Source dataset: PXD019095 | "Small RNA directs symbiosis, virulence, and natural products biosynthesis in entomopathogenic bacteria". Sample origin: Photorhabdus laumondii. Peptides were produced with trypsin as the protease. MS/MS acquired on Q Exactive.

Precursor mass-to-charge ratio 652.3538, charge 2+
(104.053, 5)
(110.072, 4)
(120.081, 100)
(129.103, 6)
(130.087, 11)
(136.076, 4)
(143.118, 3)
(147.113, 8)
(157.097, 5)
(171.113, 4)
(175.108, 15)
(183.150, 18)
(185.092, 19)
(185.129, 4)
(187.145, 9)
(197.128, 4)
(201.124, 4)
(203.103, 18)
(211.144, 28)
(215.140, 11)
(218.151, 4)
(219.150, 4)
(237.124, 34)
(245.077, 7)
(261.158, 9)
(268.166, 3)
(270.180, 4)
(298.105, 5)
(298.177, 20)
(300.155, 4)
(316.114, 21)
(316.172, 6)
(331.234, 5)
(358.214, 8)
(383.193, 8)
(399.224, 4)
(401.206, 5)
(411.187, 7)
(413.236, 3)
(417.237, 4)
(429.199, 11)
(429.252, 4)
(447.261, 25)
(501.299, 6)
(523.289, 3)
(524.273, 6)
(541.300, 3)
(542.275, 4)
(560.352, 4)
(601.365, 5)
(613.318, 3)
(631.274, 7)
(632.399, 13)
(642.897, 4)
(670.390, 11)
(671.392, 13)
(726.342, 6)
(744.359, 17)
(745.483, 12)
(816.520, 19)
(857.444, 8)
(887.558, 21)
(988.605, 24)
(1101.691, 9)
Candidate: EDAIIMALPLFA
Probability: 99%
Calculated monoisotopic mass: 1302.6894 Da | Precursor error: +2.8 ppm | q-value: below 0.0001 | Residues whose order the peaks leave open: E1-D2, I5-A7, P9-L10, F11-A12
Interpreted peaks:
(104.053, 5) imm(M)
(110.072, 4) unknown
(120.081, 100) imm(F)
(129.103, 6) unknown
(130.087, 11) unknown
(136.076, 4) unknown
(143.118, 3) unknown
(147.113, 8) unknown
(157.097, 5) unknown
(171.113, 4) unknown
(175.108, 15) unknown
(183.150, 18) int LP-28
(185.092, 19) unknown
(185.129, 4) int AI
(187.145, 9) unknown
(197.128, 4) unknown
(201.124, 4) unknown
(203.103, 18) unknown
(211.144, 28) int LP
(215.140, 11) unknown
(218.151, 4) unknown
(219.150, 4) unknown
(237.124, 34) y(2)
(245.077, 7) b(2)
(261.158, 9) int LF
(268.166, 3) unknown
(270.180, 4) unknown
(298.105, 5) b(3)-18
(298.177, 20) unknown
(300.155, 4) int DAI
(316.114, 21) b(3)
(316.172, 6) int IMA
(331.234, 5) unknown
(358.214, 8) int IIM
(383.193, 8) unknown
(399.224, 4) unknown
(401.206, 5) a(4)
(411.187, 7) b(4)-18
(413.236, 3) int DAII
(417.237, 4) unknown
(429.199, 11) b(4)
(429.252, 4) y(4)-18
(447.261, 25) y(4)
(501.299, 6) unknown
(523.289, 3) unknown
(524.273, 6) b(5)-18
(541.300, 3) unknown
(542.275, 4) unknown
(560.352, 4) unknown
(601.365, 5) unknown
(613.318, 3) unknown
(631.274, 7) unknown
(632.399, 13) unknown
(642.897, 4) unknown
(670.390, 11) unknown
(671.392, 13) unknown
(726.342, 6) unknown
(744.359, 17) b(7)
(745.483, 12) unknown
(816.520, 19) unknown
(857.444, 8) b(8)
(887.558, 21) unknown
(988.605, 24) unknown
(1101.691, 9) unknown
Likely co-fragmented peptide: TTLTAAITTVLAK [z=2] - y(1) 147.113, b(2) 203.103, y(2) 218.151, y(3) 331.234, b(4) 417.237, y(6) 632.399, y(7) 745.483, y(8) 816.520, y(9) 887.558, y(10) 988.605, y(11) 1101.691